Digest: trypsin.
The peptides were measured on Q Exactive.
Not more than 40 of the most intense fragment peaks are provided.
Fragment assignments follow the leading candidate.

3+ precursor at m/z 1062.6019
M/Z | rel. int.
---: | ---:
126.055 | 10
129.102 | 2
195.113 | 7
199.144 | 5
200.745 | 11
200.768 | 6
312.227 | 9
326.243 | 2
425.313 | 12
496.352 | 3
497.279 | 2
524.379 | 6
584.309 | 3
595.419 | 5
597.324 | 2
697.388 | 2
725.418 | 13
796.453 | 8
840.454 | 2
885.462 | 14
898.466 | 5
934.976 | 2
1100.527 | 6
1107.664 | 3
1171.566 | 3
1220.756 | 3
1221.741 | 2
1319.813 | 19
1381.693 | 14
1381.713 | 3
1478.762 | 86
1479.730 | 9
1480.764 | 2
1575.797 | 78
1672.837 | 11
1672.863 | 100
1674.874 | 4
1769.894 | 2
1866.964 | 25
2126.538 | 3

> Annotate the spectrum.
- 195.113: internal PP
- 199.144: b2+
- 312.227: b3+
- 326.243: internal VLL
- 425.313: b4+
- 497.279: y4+
- 524.379: b5+
- 584.309: y5+
- 595.419: b6+
- 597.324: internal PETGIV
- 697.388: y6+
- 885.462: y17++
- 898.466: y8+
- 1100.527: y10+
- 1107.664: b11+
- 1171.566: y11+
- 1220.756: b12+
- 1319.813: b13+
- 1381.713: y13+
- 1478.762: y14+
- 1575.797: y15+
- 1672.863: y16+
- 1769.894: y17+
- 1866.964: y18+

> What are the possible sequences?
VVLLVAKPETGIVPPPPPPIASDNSLSPQPR (secure, 99%)

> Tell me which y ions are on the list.
y4, y5, y6, y8, y10, y11, y13, y14, y15, y16, y17 and y18.